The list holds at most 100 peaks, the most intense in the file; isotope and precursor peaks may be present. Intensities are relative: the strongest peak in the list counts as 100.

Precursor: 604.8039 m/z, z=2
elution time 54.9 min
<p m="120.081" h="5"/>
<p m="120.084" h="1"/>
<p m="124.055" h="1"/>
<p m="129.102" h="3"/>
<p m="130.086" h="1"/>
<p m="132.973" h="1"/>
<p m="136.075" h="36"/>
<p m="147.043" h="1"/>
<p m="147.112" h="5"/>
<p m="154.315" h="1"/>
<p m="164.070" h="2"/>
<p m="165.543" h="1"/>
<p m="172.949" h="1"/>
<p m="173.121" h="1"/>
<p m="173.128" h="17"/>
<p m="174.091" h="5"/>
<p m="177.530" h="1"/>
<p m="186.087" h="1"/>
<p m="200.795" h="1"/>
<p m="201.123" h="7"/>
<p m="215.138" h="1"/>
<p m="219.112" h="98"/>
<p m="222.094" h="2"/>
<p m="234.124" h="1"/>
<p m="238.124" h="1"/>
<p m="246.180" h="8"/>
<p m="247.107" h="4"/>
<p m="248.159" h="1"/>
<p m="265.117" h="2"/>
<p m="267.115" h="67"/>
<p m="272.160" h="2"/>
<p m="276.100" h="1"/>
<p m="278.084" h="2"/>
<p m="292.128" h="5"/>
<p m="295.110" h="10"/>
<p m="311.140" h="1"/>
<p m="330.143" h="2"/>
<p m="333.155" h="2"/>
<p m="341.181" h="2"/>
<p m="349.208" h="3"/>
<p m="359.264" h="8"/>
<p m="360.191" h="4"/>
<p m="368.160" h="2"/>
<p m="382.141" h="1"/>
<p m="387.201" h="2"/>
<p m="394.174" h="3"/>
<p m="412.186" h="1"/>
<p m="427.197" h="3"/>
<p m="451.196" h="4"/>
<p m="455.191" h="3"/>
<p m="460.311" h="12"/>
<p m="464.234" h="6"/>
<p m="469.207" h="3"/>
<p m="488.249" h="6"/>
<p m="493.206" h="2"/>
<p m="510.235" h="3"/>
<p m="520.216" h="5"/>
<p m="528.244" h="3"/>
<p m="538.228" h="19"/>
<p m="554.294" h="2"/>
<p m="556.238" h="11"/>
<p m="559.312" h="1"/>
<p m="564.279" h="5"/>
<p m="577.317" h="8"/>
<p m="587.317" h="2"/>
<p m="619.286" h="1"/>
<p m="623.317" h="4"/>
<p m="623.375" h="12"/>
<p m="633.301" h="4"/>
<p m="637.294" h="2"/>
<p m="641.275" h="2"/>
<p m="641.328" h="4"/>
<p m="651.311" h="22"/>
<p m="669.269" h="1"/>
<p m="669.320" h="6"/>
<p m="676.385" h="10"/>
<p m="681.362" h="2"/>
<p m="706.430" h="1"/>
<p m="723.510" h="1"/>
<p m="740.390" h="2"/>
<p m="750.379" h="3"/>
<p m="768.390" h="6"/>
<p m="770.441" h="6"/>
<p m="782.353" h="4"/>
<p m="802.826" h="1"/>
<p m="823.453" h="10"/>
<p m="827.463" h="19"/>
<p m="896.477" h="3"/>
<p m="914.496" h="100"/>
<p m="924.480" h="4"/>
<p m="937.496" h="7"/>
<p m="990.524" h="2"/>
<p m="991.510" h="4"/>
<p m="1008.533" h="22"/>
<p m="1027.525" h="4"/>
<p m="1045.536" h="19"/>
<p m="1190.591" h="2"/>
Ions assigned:
  147.11 y1
  246.18 y2
  359.26 y3
  460.31 y4
  623.38 y5
  770.44 y6
  827.46 y7
  914.50 y8
  1045.54 y9
  295.11 b2
  382.14 b3
  129.10 y1-H2O
  130.09 y1-NH3
  896.48 y8-H2O
  1027.53 y9-H2O
  267.12 a2
  215.14 int(TI)
  247.11 int(YT-H2O)
  265.12 int(YT)
  276.10 int(MSG)
  292.13 int(SGF)
  311.14 int(FY)
  368.16 int(GFY)
  394.17 int(FYT-H2O)
  412.19 int(FYT)
  455.19 int(SGFY)
  469.21 int(GFYT)
  120.08 F immonium
  136.08 Y immonium
Peptide candidates:
1) YMSGFYTIVK	0.99
Modified residues: none
Calculated mass: 1207.5947 Da
Error: -1.2 ppm
Bonds covered: 9 of 9
From protein: Fructose-bisphosphate aldolase (fba, P67477)
Residues: 56-65
Stretches of unproven order: none
Probably co-isolated: SIANFVIDTTK/2 at m/z 604.83, with b2 201.12, y2 248.16, b3 272.16, y3 349.21, y4 464.23, y5 577.32, y6 676.39, y7 823.45, y8 937.50, y9 1008.53

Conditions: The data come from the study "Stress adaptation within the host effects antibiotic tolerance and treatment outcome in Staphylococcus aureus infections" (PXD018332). Sampled organism(s): Staphylococcus aureus. Recorded for this sample: extract: insoluble protein fraction, trypsin digest. Enzyme: trypsin. The data come from Q Exactive.